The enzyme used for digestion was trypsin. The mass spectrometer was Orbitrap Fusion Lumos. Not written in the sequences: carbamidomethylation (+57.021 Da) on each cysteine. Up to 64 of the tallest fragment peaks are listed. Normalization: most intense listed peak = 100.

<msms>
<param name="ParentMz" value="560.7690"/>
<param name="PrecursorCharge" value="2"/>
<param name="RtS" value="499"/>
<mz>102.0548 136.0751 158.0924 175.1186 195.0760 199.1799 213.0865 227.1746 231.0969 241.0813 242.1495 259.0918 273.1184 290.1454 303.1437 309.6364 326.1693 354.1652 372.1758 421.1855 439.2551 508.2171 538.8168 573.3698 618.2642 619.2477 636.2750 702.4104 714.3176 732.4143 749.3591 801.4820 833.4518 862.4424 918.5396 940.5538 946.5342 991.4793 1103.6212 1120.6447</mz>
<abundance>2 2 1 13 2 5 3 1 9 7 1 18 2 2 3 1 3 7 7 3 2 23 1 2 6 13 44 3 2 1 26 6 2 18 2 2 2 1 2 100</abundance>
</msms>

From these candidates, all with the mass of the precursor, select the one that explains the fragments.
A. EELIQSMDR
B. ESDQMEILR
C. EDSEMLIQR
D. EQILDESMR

Candidate A.

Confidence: confident, 99%
Interpreted peaks: 636.2750 = y5; 749.3591 = y6; 508.2171 = y4; 259.0918 = b2; 862.4424 = y7; 619.2477 = y5-NH3; 175.1186 = y1; 231.0969 = a2; 354.1652 = b3-H2O; 372.1758 = b3; 241.0813 = b2-H2O; 618.2642 = y5-H2O; 199.1799 = int(LI-CO); 421.1855 = y3; 290.1454 = y2; 273.1184 = y2-NH3; 102.0548 = a1; 242.1495 = int(IQ); 309.6364 = y5-H2O(2+); 991.4793 = y8; 227.1746 = int(LI); 158.0924 = y1-NH3